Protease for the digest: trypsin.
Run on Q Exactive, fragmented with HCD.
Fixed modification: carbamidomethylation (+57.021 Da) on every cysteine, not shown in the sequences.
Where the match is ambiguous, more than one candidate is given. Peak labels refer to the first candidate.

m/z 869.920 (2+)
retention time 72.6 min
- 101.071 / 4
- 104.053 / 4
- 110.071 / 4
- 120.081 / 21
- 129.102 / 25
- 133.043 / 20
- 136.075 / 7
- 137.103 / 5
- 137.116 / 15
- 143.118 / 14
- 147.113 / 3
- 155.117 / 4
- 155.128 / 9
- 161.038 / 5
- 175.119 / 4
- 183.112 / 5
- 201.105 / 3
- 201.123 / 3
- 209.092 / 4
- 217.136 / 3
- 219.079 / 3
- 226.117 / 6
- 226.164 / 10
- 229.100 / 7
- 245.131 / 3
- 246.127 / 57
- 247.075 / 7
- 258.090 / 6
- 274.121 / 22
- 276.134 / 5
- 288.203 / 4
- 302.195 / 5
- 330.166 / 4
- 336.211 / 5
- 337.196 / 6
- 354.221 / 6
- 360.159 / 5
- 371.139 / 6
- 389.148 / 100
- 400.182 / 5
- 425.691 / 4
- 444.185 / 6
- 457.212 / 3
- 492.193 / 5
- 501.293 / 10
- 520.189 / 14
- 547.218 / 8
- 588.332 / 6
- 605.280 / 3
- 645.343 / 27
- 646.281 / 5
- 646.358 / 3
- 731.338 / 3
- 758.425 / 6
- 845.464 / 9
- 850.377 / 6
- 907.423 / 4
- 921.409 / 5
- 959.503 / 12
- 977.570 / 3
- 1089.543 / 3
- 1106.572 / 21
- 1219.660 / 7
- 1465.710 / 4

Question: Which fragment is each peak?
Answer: 155.128 [y1]; 226.164 [y2]; 354.221 [y3]; 501.293 [y4]; 588.332 [y5]; 645.343 [y6]; 758.425 [y7]; 845.464 [y8]; 959.503 [y9]; 1106.572 [y10]; 1219.660 [y11]; 1465.710 [y13]; 274.121 [b2]; 389.148 [b3]; 520.189 [b4]; 137.116 [y1-H2O]; 336.211 [y3-H2O]; 337.196 [y3-NH3]; 1089.543 [y10-NH3]; 371.139 [b3-H2O]; 133.043 [a1]; 246.127 [a2]; 492.193 [a4]; 183.112 [internal-SI-H2O]; 201.123 [internal-SI]; 217.136 [internal-MI-CO]; 219.079 [internal-DM-CO]; 245.131 [internal-MI]; 247.075 [internal-DM]; 276.134 [internal-FQ]; 360.159 [internal-LDM]; 101.071 [Imm-Q]; 104.053 [Imm-M]; 120.081 [Imm-F]

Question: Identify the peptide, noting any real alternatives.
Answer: CLDMIFNSIGSFQAK[Label:13C(6)15N(2)], very strong, 99%